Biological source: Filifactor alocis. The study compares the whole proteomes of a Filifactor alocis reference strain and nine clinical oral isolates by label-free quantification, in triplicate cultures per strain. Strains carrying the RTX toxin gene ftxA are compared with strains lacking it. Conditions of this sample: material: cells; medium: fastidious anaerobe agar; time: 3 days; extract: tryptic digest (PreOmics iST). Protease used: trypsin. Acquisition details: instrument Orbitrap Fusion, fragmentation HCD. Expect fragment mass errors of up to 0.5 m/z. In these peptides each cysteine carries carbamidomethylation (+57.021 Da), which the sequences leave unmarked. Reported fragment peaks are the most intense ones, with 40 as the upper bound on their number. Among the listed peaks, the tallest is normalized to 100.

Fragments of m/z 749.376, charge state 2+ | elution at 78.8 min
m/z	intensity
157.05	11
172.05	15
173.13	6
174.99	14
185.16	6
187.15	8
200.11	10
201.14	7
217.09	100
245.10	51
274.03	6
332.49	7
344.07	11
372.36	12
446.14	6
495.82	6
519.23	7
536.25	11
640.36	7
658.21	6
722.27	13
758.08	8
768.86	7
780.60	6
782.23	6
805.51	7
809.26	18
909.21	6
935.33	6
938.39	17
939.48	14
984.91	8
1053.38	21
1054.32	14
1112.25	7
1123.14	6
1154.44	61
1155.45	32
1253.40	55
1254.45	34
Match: MIVTDESWYVVR (confidence 99%)
Mods: none
Monoisotopic mass: 1496.7334 Da
Protein: Transcription termination/antitermination protein NusG (nusG, D6GQ81)
Taxon: Filifactor alocis
Precursor neutral mass: 1496.737 Da
Order not fixed by the main ion series: M1-I2, Y9-V10
Ion assignments: y1-H2O (157.05), y1 (174.99), a2 (217.09), b2 (245.10), y2 (274.03), b3 (344.07), y4-NH3 (519.23), y4 (536.25), y5 (722.27), b7-H2O (758.08), y6 (809.26), y7 (938.39), y8 (1053.38), y8 iso1 (1054.32), y9 (1154.44), y9 iso1 (1155.45), y10 (1253.40), y10 iso1 (1254.45)